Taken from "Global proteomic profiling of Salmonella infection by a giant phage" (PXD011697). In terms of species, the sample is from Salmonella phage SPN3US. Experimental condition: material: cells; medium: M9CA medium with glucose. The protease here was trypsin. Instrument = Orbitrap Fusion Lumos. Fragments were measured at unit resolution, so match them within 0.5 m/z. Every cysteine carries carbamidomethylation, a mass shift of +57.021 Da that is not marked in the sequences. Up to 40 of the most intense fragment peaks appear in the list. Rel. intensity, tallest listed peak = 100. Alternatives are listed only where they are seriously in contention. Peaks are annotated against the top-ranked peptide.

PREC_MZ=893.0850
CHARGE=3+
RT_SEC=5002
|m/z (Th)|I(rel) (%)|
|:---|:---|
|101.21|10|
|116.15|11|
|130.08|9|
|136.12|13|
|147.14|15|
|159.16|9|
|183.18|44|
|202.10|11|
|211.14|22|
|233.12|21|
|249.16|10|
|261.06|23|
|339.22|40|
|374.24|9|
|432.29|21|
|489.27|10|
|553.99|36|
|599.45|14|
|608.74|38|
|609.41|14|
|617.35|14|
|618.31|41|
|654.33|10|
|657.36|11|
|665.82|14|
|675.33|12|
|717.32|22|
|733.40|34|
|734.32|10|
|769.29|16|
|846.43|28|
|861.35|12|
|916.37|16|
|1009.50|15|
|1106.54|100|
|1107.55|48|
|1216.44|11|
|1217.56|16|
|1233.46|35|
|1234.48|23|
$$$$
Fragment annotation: 147.14: y1 +K, 432.29: y3 +WV, 618.31: y5 +GE, 733.40: y6 +D, 846.43: y7 +I, 1009.50: y8 +Y, 1106.54: y9 +P, 553.99: y9²⁺, 202.10: b2 +NS, 654.33: b6, 769.29: b7 +D, 1233.46: b11, 617.35: b11²⁺, 130.08: y1-NH3, 1217.56: y10-NH3, 608.74: b11-H2O²⁺ or b11-NH3²⁺, 916.37: b8 or b16²⁺, 1216.44: b21²⁺ or b11-NH3, 136.12: Y immonium, 159.16: W immonium, 734.32: y6+i, 1107.55: y9+i, 1234.48: b11+i
Interpretation: NSDTVHDFTTDPIQPYIDGEWVK
How sure: 0.99
Alternative assignments: n/a
Mods: none; Monoisotopic mass: 2676.2344 Da; Mass error: -0.4 ppm; Bonds covered: 11 of 22; Measured neutral mass: 2676.233 Da; Stretches of unproven order: N1-S2, D3-H6, F8-D11, P12-Q14, G19-E20, W21-V22